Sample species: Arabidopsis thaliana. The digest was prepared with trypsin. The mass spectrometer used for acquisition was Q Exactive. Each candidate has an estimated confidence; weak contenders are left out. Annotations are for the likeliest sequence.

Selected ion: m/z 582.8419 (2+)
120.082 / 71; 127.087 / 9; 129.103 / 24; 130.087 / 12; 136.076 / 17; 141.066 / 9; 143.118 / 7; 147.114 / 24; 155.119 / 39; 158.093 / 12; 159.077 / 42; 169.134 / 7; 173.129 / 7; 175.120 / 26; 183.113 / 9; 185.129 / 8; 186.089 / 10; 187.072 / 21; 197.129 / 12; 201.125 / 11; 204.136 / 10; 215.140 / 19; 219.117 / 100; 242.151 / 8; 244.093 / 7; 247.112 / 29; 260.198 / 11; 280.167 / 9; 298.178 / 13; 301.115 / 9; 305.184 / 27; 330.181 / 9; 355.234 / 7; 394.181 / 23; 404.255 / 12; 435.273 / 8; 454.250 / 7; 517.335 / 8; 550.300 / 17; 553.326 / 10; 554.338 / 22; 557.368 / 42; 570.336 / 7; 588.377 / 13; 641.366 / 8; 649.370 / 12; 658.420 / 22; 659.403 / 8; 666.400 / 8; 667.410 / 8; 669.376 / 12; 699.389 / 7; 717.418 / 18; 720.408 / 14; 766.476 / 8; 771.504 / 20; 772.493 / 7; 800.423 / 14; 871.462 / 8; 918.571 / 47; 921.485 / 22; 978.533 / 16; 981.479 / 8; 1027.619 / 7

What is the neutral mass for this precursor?
Multiplying (m/z − 1.00728) by 2 gives a neutral mass of 1163.669 Da.

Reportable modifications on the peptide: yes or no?
Yes. Mods: oxidation on M1.

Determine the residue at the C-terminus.
K, that is, lysine.

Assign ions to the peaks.
147.114: y1 +K, 260.198: y2 +I, 557.368: y5 +PTV, 658.420: y6 +T, 771.504: y7 +L, 918.571: y8 +F, 247.112: b2 +M(+15.99)V, 394.181: b3 +F, 129.103: y1-H2O, 130.087: y1-NH3, 183.113: b2-CH4SO, 330.181: b3-CH4SO, 641.366: b6-CH4SO, 219.117: a2, 280.167: internal PTV-H2O, 298.178: internal PTV, 120.082: imm F

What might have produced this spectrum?
M(+15.99)VFLTPTVIK
Conf.: 0.99
Competing matches: nothing close

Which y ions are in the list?
y1, y2, y5, y6, y7 and y8.

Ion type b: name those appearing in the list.
b2 and b3.

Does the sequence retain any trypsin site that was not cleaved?
Zero.